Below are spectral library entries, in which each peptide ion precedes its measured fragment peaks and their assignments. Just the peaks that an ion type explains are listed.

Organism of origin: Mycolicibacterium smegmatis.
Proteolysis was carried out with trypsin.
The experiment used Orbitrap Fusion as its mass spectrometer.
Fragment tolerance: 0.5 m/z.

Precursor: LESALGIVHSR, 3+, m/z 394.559
175.05 100 y1+
215.17 49 a2+
249.67 33 y4++
262.11 27 y2+
388.52 43 parent-H2O+++
399.12 46 y3+
498.24 71 y4+
668.45 75 y6+
781.41 24 y7+
Confidence in the match: confident, 99%